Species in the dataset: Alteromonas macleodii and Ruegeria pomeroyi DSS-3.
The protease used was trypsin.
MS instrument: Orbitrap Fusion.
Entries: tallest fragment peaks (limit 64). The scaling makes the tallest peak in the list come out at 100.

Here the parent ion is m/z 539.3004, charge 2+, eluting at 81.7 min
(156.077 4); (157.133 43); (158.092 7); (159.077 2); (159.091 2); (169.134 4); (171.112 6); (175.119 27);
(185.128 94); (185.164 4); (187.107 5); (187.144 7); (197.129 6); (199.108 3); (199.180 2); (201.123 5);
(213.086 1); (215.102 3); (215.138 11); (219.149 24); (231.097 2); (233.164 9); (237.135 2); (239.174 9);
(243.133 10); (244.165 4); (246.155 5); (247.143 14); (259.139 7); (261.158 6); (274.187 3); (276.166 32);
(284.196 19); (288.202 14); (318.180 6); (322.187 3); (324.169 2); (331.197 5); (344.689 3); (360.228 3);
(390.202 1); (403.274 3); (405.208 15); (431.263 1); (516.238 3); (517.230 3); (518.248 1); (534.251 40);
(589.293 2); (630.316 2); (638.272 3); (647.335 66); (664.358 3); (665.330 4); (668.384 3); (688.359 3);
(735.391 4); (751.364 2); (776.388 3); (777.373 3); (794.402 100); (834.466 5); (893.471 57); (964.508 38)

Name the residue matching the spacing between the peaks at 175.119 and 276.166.
The gap amounts to 101.047; the matching residue is threonine (T) at residue mass 101.048.

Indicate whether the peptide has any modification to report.
No, none.

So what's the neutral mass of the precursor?
(m/z − 1.00728) × 2 = 1076.586 Da.

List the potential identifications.
#1 IAVFIEETR - 99%

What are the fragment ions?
{"a2": 157.133, "y1-NH3": 158.092, "int. AV": 171.112, "y1": 175.119, "b2": 185.128, "int. ET-H2O": 213.086, "int. IE-CO": 215.138, "int. VF-CO": 219.149, "int. ET": 231.097, "int. FI-CO": 233.164, "int. IE": 243.133, "int. VF": 247.143, "y2-NH3": 259.139, "int. FI": 261.158, "y2": 276.166, "b3": 284.196, "int. AVF": 318.180, "y5²⁺": 324.169, "int. VFI": 360.228, "int. FIE": 390.202, "y3": 405.208, "b4": 431.263, "y4-H2O": 516.238, "y4": 534.251, "y5": 647.335, "y6-H2O": 776.388, "y6-NH3": 777.373, "y6": 794.402, "y7": 893.471, "y8": 964.508}

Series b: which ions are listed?
b2, b3 and b4.

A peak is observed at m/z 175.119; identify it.
m/z 175.119 is identified as y1, representing the last residue (R), charge 1+.